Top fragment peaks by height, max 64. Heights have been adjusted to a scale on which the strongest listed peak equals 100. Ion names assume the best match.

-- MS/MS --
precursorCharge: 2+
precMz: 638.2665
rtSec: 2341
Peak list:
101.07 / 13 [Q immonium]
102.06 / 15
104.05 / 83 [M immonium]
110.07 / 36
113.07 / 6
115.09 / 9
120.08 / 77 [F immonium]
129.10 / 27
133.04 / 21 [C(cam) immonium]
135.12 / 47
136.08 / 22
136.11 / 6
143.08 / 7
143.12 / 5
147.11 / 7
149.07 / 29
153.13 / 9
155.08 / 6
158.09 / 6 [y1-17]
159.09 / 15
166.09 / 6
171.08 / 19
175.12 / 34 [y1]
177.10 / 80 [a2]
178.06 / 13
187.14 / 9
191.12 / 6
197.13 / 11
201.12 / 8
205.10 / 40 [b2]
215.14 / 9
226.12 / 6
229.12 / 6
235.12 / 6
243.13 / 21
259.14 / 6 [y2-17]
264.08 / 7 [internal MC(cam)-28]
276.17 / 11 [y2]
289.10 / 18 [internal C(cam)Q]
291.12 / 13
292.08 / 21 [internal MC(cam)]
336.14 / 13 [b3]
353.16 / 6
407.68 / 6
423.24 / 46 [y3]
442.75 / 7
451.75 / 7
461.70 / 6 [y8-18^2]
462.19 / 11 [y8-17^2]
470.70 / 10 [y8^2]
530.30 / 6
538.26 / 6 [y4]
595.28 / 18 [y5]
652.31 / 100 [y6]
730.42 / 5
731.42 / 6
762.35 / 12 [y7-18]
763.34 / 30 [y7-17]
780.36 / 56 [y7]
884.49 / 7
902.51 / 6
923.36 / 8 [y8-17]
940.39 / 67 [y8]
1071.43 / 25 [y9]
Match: GFMC(cam)QGGDFTR
Match confidence: secure, 99%
Lower-ranked matches: -
Formula: C53H78N16O17S2
Calculated monoisotopic mass: 1274.5172 Da
Precursor error: +1.0 ppm
Matched intensity: 66%
Bonds covered: 9 of 10
Species: Mus musculus
Observed mass: 1274.518 Da
Termini: one end was not made by the enzyme

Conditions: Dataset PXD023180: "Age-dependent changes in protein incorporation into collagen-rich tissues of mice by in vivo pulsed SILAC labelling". The analysed material came from Mus musculus. enzyme=trypsin. Which fragmentation method? HCD.